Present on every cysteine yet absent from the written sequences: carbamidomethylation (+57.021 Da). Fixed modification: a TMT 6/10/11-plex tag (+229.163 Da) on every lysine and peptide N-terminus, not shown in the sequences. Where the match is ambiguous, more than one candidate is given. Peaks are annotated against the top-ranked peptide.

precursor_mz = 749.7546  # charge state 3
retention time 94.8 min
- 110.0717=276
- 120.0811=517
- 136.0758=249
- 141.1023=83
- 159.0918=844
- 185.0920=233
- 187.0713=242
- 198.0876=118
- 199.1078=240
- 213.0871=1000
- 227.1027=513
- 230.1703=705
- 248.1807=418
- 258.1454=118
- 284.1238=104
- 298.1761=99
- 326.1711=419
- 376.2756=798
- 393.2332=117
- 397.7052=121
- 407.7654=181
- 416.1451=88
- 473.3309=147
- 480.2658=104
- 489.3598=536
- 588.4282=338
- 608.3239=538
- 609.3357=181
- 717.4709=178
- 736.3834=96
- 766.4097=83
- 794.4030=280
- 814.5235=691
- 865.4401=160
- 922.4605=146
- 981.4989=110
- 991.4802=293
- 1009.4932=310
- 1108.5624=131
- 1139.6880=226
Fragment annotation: internal PD at 213.0871, imm(W) at 159.0918, y1 at 376.2756, tag ion at 230.1703, y5 at 814.5235, b3 at 608.3239, y2 at 489.3598, internal PE at 227.1027, internal PDL at 326.1711, y3 at 588.4282, b7 at 1009.4932, b7-H2O at 991.4802, b4 at 794.4030, imm(Y) at 136.0758, internal PE-CO at 199.1078, internal PD-CO at 185.0920, y8 at 1139.6880, y5²⁺ at 407.7654, y4 at 717.4709, b5 at 865.4401, b6 at 922.4605, b8 at 1108.5624, b1 at 393.2332, a7 at 981.4989, b2 at 480.2658, a4 at 766.4097
Top hit: YSQWAGSVPDLPEVIK [very strong, 99%]
Modified residues: only the fixed ones; Elemental formula: C99[13C]8H165N21[15N]2O29; Error: +3.0 ppm; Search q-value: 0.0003; Source protein: Complement component C7 (C7, Q29RQ1); Organism: Bos taurus; Precursor neutral mass: 2246.242 Da

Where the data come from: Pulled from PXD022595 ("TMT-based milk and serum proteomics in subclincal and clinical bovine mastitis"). Species sampled: Bos taurus. Sample conditions: material: serum. Peptides were produced with trypsin as the protease. The data come from Q Exactive.